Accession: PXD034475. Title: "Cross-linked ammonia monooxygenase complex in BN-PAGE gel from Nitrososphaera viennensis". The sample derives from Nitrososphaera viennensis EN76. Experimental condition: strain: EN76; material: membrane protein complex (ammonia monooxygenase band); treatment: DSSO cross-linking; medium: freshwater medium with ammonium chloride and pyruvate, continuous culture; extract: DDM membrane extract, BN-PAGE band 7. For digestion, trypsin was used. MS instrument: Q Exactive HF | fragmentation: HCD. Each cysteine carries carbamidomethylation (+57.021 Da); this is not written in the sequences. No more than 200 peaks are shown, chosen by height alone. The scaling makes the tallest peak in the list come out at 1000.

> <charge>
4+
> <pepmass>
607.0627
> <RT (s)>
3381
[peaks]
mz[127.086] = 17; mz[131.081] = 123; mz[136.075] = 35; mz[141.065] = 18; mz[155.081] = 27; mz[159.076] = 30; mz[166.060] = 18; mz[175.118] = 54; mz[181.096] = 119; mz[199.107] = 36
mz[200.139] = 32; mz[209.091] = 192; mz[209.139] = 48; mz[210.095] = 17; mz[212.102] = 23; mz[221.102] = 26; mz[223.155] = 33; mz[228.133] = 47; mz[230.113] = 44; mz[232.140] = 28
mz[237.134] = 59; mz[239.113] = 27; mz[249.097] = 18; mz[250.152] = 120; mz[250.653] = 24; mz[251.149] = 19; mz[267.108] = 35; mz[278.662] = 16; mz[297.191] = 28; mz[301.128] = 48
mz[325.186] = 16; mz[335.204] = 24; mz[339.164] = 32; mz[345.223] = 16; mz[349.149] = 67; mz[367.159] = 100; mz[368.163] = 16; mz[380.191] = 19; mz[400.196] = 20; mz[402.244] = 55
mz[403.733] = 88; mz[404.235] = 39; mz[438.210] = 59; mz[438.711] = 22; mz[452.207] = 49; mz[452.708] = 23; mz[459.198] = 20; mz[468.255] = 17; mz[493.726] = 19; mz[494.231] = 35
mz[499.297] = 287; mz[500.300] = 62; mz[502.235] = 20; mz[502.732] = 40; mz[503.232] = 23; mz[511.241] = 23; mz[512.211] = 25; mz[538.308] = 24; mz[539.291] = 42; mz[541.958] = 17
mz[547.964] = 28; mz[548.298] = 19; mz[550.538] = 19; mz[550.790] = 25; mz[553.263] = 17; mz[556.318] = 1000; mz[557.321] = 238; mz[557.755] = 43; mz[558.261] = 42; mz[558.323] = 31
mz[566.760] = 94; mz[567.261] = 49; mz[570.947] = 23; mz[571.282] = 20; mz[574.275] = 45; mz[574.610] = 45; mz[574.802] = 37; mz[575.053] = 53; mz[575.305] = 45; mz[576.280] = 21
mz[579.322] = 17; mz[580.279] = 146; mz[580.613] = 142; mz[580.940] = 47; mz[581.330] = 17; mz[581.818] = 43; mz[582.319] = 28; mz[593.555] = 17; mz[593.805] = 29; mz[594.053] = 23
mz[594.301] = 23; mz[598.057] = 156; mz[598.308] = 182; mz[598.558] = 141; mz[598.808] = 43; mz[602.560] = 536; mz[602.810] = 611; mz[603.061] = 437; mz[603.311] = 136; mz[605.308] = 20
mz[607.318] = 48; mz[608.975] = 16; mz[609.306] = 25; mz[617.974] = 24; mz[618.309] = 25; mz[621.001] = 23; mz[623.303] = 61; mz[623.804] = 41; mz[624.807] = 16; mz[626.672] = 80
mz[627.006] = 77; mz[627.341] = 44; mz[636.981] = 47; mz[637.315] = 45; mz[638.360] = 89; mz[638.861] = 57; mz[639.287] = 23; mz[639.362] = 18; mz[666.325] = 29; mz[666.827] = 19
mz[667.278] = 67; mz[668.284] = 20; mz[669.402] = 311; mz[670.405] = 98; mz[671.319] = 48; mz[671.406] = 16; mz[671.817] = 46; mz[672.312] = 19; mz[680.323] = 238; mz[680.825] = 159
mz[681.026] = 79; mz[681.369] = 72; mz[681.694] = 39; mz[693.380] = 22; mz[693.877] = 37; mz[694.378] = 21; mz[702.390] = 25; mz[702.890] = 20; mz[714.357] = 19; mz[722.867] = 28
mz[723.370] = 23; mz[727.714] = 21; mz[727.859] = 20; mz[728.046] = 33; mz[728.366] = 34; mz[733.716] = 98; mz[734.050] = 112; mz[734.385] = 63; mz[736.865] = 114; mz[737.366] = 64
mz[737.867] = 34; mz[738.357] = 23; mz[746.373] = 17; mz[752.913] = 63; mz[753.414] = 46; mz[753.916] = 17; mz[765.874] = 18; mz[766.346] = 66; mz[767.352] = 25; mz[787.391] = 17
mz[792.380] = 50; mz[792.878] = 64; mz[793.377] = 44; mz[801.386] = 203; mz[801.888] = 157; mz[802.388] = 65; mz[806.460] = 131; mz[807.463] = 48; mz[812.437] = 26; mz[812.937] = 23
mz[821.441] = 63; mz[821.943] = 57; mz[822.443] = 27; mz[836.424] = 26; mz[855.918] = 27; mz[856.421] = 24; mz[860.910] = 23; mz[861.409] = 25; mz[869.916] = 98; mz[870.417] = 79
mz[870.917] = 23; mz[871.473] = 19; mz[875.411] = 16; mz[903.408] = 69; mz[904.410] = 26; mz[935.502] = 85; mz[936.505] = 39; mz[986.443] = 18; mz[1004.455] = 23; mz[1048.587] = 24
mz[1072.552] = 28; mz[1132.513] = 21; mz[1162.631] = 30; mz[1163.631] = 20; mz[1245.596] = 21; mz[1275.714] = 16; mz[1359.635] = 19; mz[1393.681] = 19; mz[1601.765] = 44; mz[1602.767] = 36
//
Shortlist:
1. EPGTYHVHTQLNIEHIGPGLGR | 99%
Modifications: none
Bond coverage: 19 of 21
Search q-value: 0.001
Organism: Nitrososphaera viennensis
Measured neutral mass: 2424.222 Da
Cleavage: one end was not made by the enzyme
Order taken from the database: G3-T4, H6-V7
Identified fragments:
| m/z | ion |
|---|---|
| 127.086 | int PG-28 |
| 131.081 | int GT-28 |
| 136.075 | immonium Y |
| 141.065 | int GT-18 |
| 155.081 | int PG |
| 159.076 | int GT |
| 175.118 | y1 |
| 199.107 | a2 |
| 200.139 | int LN-28 |
| 209.091 | b2-18 |
| 209.139 | int HV-28 |
| 210.095 | b2-18 13C |
| 212.102 | int GPG |
| 221.102 | int HT-18 |
| 223.155 | int HI-28 |
| 228.133 | int LN |
| 230.113 | int TQ |
| 232.140 | y2 |
| 237.134 | int HV |
| 239.113 | int HT |
| 249.097 | int EH-18 |
| 250.152 | y5(2+) |
| 250.653 | y5(2+) 13C |
| 251.149 | int HI |
| 267.108 | int EH |
| 278.662 | y6(2+) |
| 301.128 | int YH |
| 325.186 | int IGPG |
| 335.204 | y7(2+) |
| 345.223 | y3 |
| 367.159 | b4-18 |
| 368.163 | b4-18 13C |
| 380.191 | int IEH |
| 400.196 | int YHV |
| 402.244 | y4 |
| 403.733 | y8(2+) |
| 404.235 | y8(2+) 13C |
| 452.207 | b8-18(2+) |
| 452.708 | b8-18(2+) 13C |
| 459.198 | int GTYH |
| 468.255 | y9(2+) |
| 494.231 | int NIEH |
| 499.297 | y5 |
| 500.300 | y5 13C |
| 502.732 | b9-18(2+) |
| 503.232 | b9-18(2+) 13C |
| 539.291 | y6-17 |
| 547.964 | y15(3+) |
| 548.298 | y15(3+) 13C |
| 550.538 | y20(4+) |
| 550.790 | y20(4+) 13C |
| 556.318 | y6 |
| 557.321 | y6 13C |
| 558.323 | y6 13C2 |
| 566.760 | b10-18(2+) |
| 567.261 | b10-18(2+) 13C |
| 574.802 | y21(4+) |
| 575.053 | y21(4+) 13C |
| 575.305 | y21(4+) 13C2 |
| 581.818 | y11(2+) |
| 582.319 | y11(2+) 13C |
| 602.560 | p-18(4+) |
| 602.810 | p-17(4+) |
| 603.061 | p-17(4+) 13C |
| 603.311 | p-17(4+) 13C2 |
| 623.303 | b11-18(2+) |
| 623.804 | b11-18(2+) 13C |
| 626.672 | y17(3+) |
| 627.006 | y17(3+) 13C |
| 627.341 | y17(3+) 13C2 |
| 638.360 | y12(2+) |
| 638.861 | y12(2+) 13C |
| 639.362 | y12(2+) 13C2 |
| 667.278 | b6-18 |
| 668.284 | b6-18 13C |
| 669.402 | y7 |
| 670.405 | y7 13C |
| 671.406 | y7 13C2 |
| 680.323 | b12-18(2+) |
| 680.825 | b12-18(2+) 13C |
| 681.026 | y18(3+) |
| 693.380 | y13-18(2+) |
| 693.877 | y13-17(2+) |
| 694.378 | y13-17(2+) 13C |
| 702.390 | y13(2+) |
| 702.890 | y13(2+) 13C |
| 733.716 | y20(3+) |
| 734.050 | y20(3+) 13C |
| 734.385 | y20(3+) 13C2 |
| 736.865 | b13-18(2+) |
| 737.366 | b13-18(2+) 13C |
| 737.867 | b13-18(2+) 13C2 |
| 752.913 | y14(2+) |
| 753.414 | y14(2+) 13C |
| 753.916 | y14(2+) 13C2 |
| 766.346 | b7-18 |
| 767.352 | b7-18 13C |
| 801.386 | b14-18(2+) |
| 801.888 | b14-18(2+) 13C |
| 802.388 | b14-18(2+) 13C2 |
| 806.460 | y8 |
| 807.463 | y8 13C |
| 812.437 | y15-18(2+) |
| 812.937 | y15-18(2+) 13C |
| 821.441 | y15(2+) |
| 821.943 | y15(2+) 13C |
| 822.443 | y15(2+) 13C2 |
| 869.916 | b15-18(2+) |
| 870.417 | b15-18(2+) 13C |
| 870.917 | b15-18(2+) 13C2 |
| 903.408 | b8-18 |
| 904.410 | b8-18 13C |
| 935.502 | y9 |
| 936.505 | y9 13C |
| 1004.455 | b9-18 |
| 1048.587 | y10 |
| 1132.513 | b10-18 |
| 1162.631 | y11 |
| 1163.631 | y11 13C |
| 1245.596 | b11-18 |
| 1275.714 | y12 |
| 1359.635 | b12-18 |
| 1601.765 | b14-18 |
| 1602.767 | b14-18 13C |